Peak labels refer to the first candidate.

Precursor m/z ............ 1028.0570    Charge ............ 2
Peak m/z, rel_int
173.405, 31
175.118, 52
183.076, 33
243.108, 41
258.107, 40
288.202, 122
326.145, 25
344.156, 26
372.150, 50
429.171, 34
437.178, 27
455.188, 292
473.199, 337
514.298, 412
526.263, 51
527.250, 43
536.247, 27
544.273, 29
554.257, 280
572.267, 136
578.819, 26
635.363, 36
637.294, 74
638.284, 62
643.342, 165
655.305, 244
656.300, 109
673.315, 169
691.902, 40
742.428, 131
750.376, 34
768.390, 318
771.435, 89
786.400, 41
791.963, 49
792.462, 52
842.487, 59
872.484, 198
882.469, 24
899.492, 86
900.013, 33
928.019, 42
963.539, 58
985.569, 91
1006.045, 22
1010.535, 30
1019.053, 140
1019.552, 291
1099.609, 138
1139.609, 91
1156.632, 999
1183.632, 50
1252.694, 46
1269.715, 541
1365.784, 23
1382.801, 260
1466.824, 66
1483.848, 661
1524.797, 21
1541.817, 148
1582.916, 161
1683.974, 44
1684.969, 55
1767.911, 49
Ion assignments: y1 at 175.118 | b2-H2O at 183.076 | internal AGN at 243.108 | b3 at 258.107 | y2 at 288.202 | a4 at 344.156 | b4 at 372.150 | b5-H2O at 455.188 | b5 at 473.199 | y4 at 514.298 | a6 at 544.273 | b6-H2O at 554.257 | b6 at 572.267 | y10 2+ at 578.819 | y11 2+ at 635.363 | y5 at 643.342 | b7-H2O at 655.305 | b7 at 673.315 | y12 2+ at 691.902 | y13 2+ at 742.428 | b8-H2O at 768.390 | y6 at 771.435 | b8 at 786.400 | y14 2+ at 791.963 | y14 2+ isotope at 792.462 | y15 2+ at 842.487 | y7 at 872.484 | y17 2+ at 928.019 | y18 2+ at 963.539 | y8 at 985.569 | p-H2O 2+ at 1019.053 | p-NH3 2+ at 1019.552 | y9 at 1099.609 | y10-NH3 at 1139.609 | y10 at 1156.632 | b12 at 1183.632 | y11-NH3 at 1252.694 | y11 at 1269.715 | y12-NH3 at 1365.784 | y12 at 1382.801 | y13-NH3 at 1466.824 | y13 at 1483.848 | b15-NH3 at 1524.797 | b15 at 1541.817 | y14 at 1582.916 | y15 at 1683.974 | y15 isotope at 1684.969 | b17 at 1767.911
Putative peptide: [Acetyl]-SAGNTVTLIGNLTKEPELR
Certainty: 0.99
Next best: none found
Chemical formula: C88H151N25O31 | Bond coverage: 17 of 18 | Species: Ferrimicrobium acidiphilum | Observed mass: 2054.099 Da | Stretches of unproven order: P16-E17

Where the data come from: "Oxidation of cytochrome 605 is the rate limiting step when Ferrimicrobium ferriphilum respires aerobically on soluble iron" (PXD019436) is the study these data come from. Organism(s): Ferrimicrobium acidiphilum DSM 19497. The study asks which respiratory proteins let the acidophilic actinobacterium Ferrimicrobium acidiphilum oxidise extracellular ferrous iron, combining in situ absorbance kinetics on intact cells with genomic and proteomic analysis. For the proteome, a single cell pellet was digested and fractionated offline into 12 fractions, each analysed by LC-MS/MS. Conditions of this sample: strain: DSM 19497; material: cells. Cleaved with trypsin. MS/MS on Orbitrap Fusion, fragmentation by HCD.